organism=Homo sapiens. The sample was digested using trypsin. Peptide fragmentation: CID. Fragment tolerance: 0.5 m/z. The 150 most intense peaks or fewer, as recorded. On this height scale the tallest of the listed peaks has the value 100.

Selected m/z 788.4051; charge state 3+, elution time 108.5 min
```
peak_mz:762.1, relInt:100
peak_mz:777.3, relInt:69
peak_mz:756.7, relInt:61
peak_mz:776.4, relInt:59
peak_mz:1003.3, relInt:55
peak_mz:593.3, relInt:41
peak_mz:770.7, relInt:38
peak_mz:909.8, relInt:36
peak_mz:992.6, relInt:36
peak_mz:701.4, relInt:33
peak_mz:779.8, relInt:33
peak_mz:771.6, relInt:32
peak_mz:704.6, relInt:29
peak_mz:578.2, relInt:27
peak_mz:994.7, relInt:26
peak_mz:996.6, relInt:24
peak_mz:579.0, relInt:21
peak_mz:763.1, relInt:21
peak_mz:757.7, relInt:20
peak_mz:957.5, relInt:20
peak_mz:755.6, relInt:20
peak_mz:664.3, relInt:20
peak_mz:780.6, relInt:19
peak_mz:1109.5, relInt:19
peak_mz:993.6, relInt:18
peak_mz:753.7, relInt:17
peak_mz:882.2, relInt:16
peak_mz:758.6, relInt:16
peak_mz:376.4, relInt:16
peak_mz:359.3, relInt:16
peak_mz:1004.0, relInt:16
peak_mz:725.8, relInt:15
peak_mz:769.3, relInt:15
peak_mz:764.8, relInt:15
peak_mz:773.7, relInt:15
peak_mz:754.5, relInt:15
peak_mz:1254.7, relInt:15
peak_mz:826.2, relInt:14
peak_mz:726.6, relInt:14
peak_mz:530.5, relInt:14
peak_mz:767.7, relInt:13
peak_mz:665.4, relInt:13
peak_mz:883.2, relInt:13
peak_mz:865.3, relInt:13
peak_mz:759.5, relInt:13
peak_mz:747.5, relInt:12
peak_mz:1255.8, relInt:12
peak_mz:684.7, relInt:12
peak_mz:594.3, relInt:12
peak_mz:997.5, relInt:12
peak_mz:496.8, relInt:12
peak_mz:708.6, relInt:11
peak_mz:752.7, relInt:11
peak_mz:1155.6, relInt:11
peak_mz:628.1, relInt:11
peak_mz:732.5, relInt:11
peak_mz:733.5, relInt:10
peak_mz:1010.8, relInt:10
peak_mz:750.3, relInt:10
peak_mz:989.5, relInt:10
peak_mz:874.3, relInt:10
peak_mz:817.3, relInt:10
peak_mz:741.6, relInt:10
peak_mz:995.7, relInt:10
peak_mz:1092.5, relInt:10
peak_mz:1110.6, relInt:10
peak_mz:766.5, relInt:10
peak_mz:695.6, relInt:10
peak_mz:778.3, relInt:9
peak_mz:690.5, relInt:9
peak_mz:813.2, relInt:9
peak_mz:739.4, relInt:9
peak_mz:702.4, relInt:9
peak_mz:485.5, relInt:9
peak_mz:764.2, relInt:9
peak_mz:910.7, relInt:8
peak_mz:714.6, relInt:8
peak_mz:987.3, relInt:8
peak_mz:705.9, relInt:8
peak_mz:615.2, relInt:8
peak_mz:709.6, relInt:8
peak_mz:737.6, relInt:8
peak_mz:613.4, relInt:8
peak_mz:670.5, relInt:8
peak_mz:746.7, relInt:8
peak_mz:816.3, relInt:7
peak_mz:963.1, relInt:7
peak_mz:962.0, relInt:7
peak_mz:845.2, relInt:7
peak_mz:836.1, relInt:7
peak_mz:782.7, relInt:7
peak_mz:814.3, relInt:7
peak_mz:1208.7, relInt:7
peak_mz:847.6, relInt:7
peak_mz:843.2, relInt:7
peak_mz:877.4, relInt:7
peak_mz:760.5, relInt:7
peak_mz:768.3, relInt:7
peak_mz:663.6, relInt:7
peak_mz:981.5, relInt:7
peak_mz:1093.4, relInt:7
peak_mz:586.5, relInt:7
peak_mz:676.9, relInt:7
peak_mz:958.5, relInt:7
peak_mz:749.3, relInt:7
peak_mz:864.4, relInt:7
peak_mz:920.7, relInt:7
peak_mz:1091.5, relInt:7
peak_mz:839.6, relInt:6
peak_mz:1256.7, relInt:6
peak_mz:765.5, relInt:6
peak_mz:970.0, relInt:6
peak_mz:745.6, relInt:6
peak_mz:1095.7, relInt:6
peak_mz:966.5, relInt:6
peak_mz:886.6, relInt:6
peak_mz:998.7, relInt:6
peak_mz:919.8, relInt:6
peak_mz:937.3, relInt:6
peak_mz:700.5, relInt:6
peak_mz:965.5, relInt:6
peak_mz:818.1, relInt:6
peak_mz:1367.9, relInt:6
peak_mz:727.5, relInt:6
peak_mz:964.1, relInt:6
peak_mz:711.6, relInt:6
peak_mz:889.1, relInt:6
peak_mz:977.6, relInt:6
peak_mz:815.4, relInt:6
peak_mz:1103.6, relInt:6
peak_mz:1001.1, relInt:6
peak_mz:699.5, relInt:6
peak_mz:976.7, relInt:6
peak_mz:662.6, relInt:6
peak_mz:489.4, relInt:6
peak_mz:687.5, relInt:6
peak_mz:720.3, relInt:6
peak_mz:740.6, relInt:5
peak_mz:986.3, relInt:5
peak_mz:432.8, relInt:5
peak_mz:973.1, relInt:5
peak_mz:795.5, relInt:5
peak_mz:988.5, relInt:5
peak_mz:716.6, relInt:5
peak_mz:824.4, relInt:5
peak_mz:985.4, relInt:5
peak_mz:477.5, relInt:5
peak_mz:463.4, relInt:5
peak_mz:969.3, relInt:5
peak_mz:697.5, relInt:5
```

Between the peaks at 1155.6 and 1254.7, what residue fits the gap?
The match is valine (V): gap 99.1, residue mass 99.1.

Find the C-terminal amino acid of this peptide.
Arginine, written R.

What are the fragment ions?
359.3,y3+
593.3,y5+
664.3,y6+
795.5,y7+
996.6,y9+
1109.5,y10+
750.3,y13++
701.4,b4+
992.6,b6+
1155.6,b7+
1254.7,b8+
777.3,y7-H2O+
741.6,b10++ or y13-H2O++
1003.3,b15++ or y17++
594.3,y5+ iso1
702.4,b4+ iso1
993.6,b6+ iso1
997.5,y9+ iso1
1110.6,y10+ iso1
1255.8,b8+ iso1

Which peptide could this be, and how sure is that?
[+229.1629]-QTEIYQYVLNSMAPHPSR (confidence 99%)

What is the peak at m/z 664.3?
The peak at m/z 664.3 belongs to y6+, i.e. the last 6 residues (APHPSR), charge 1+.

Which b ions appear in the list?
b4, b6, b7 and b8.

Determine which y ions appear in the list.
y3, y5, y6, y7, y9, y10 and y13.